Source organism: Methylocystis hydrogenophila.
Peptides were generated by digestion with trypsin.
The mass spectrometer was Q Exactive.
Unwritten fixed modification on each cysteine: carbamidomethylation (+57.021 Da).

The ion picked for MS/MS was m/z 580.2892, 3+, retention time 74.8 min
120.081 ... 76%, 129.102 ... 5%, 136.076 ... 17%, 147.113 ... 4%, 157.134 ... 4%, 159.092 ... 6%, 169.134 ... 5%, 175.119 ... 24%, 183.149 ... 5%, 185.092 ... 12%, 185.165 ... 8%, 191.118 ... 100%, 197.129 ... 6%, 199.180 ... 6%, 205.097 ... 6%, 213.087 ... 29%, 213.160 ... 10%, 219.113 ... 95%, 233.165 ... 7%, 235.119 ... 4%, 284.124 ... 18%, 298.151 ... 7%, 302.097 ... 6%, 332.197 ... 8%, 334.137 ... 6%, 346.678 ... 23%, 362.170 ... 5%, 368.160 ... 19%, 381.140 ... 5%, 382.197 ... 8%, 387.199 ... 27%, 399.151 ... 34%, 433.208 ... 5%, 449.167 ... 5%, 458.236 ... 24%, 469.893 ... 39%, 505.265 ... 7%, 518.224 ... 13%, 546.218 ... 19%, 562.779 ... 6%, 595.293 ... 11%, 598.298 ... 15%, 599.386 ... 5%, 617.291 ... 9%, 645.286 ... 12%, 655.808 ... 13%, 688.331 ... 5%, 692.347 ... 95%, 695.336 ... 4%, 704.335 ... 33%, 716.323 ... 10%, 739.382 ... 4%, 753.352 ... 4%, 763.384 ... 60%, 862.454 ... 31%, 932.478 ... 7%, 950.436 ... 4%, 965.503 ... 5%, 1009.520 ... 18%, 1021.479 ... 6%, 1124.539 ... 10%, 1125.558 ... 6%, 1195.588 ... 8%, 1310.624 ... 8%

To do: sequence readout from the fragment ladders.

The precursor's neutral mass is 1737.846 Da, given m/z 580.2892 and charge 3+.

y ladder, starting at 19.018 for water plus a proton, read from the C-terminus:
y1 175.119: +156.101 = R
y3 387.199: +212.080 = a gap that could be D + P
y4 458.236: +71.037 = A
y5 595.293: +137.057 = H
y6 692.347: +97.054 = P
y7 763.384: +71.037 = A
y8 862.454: +99.070 = V
y9 1009.520: +147.066 = F
y10 1124.539: +115.019 = D
y11 1195.588: +71.049 = A
y12 1310.624: +115.036 = D
MH+ exceeds the last y ion by 428.23, corresponding to a gap (residues unknown)

b series, N-terminal residue first, counted from a proton (1.007):
b2 219.113: +218.106 = a gap that could be A + F
b3 332.197: +113.084 = L/I

Given the precursor mass, the b ion at 332.197 and the y ion at 1310.624 break bonds that are 97.04 apart: P

That gives [218.106]LPDADFVAPHA[212.080]R; these steps do not settle the rest. Each L may be isoleucine.

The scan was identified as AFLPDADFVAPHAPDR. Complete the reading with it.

AF accounts for the 218.106 gap (calc. 218.106).
PD accounts for the 212.080 gap (calc. 212.080).
The peptide's calculated mass is 1737.847 Da.

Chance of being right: 99%
Explained peaks: 175.12: y1, 387.20: y3, 458.24: y4, 595.29: y5, 298.15: y5 2+, 692.35: y6, 346.68: y6 2+, 763.38: y7, 382.20: y7 2+, 862.45: y8, 1009.52: y9, 505.27: y9 2+, 1124.54: y10, 562.78: y10 2+, 1195.59: y11, 598.30: y11 2+, 1310.62: y12, 655.81: y12 2+, 704.34: y13 2+, 469.89: y13 3+, 219.11: b2, 332.20: b3, 695.34: y13-H2O 2+, 191.12: a2, 185.09: int PD-CO, 213.09: int PD, 235.12: int PH, 284.12: int PDA, 302.10: int DAD, 334.14: int ADF, 362.17: int DFV, 399.15: int PDAD, 433.21: int ADFV, 449.17: int DADF, 546.22: int PDADF, 645.29: int PDADFV, 120.08: F immonium